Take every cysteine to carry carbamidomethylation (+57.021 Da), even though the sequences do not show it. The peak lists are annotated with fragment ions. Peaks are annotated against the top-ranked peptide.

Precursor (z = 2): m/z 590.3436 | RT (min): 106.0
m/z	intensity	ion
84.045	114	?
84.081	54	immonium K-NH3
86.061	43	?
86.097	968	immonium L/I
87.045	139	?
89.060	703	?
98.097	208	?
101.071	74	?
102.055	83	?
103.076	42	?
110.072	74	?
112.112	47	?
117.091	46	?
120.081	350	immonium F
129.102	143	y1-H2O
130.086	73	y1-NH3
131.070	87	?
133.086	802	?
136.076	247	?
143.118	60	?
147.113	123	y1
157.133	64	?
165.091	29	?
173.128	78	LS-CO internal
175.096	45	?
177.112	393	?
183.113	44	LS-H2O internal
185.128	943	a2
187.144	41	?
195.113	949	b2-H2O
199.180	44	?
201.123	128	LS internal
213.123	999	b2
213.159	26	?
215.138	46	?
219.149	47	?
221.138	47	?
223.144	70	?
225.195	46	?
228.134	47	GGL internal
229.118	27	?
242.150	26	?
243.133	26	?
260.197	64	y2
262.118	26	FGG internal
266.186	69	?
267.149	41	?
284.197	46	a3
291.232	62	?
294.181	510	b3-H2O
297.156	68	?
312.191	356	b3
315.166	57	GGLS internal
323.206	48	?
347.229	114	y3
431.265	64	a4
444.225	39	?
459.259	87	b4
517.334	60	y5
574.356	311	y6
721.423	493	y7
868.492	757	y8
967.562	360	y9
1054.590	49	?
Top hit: [Acetyl]-VAVFFGGLSIK [0.99]
PTMs: acetylation on the N-terminus
Matched intensity: 67%
Bond coverage: 8 of 10
Stretches of unproven order: V1-A2, G7-L8

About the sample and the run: The sample under study is from Homo sapiens. Recorded for this sample: strain: A549; material: cells; treatment: TNF-alpha; extract: FLAG-TNF receptor complex pull-down, in-gel digestion; method: SILAC labelling; fraction: 6. The sample was digested using trypsin. Fragmentation type: HCD.